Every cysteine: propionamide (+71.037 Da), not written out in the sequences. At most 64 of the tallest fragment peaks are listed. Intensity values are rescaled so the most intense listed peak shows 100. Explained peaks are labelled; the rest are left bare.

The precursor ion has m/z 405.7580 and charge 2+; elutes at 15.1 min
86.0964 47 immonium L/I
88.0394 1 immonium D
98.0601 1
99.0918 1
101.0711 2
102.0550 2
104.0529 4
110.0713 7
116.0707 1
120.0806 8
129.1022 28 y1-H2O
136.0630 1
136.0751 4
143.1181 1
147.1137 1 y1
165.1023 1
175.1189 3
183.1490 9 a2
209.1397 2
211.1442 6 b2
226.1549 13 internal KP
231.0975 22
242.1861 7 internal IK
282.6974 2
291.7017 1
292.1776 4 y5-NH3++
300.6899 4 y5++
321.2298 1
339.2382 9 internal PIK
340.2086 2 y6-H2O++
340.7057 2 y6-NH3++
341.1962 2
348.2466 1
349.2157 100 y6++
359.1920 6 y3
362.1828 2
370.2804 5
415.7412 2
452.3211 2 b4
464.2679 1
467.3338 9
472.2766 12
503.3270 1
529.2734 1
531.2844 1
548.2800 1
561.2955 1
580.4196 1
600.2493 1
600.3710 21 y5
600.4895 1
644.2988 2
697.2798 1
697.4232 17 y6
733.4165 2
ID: LPIKPDK
Match confidence: speculative
Precursor neutral mass: 809.501 Da

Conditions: The proteins were cleaved with trypsin. Which instrument and fragmentation? Orbitrap Exploris 240 and HCD.